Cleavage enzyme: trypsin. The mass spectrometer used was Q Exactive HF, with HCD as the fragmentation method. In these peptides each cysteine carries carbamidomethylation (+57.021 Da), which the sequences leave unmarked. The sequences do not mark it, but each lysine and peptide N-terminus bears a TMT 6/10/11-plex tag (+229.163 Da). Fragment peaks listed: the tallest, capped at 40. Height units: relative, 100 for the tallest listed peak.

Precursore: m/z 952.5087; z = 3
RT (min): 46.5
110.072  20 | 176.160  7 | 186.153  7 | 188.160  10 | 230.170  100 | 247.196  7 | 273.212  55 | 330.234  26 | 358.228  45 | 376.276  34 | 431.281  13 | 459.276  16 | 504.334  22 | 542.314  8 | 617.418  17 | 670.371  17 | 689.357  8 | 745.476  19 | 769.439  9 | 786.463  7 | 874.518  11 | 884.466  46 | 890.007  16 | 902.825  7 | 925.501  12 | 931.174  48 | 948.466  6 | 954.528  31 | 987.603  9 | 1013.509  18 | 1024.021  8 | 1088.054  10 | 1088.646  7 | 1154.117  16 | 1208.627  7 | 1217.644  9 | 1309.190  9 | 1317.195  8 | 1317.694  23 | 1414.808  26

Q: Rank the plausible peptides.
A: QTM(ox)QVDEHARPQTTLEQLQK 99%

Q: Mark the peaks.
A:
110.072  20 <imm. H> | 176.160  7 <none> | 186.153  7 <none> | 188.160  10 <none> | 230.170  100 <whole tag> | 247.196  7 <none> | 273.212  55 <none> | 330.234  26 <a1> | 358.228  45 <b1> | 376.276  34 <y1> | 431.281  13 <a2> | 459.276  16 <b2> | 504.334  22 <y2> | 542.314  8 <b3-CH4SO> | 617.418  17 <y3> | 670.371  17 <b4-CH4SO> | 689.357  8 <none> | 745.476  19 <y4> | 769.439  9 <b5-CH4SO> | 786.463  7 <none> | 874.518  11 <y5> | 884.466  46 <b6-CH4SO> | 890.007  16 <y13++> | 902.825  7 <none> | 925.501  12 <none> | 931.174  48 <p-CH4SO+++> | 948.466  6 <b6> | 954.528  31 <y14++> | 987.603  9 <y6> | 1013.509  18 <b7-CH4SO> | 1024.021  8 <none> | 1088.054  10 <none> | 1088.646  7 <y7> | 1154.117  16 <none> | 1208.627  7 <none> | 1217.644  9 <none> | 1309.190  9 <none> | 1317.195  8 <none> | 1317.694  23 <none> | 1414.808  26 <y10>

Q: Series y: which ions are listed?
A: y1, y2, y3, y4, y5, y6, y7, y10, y13 and y14.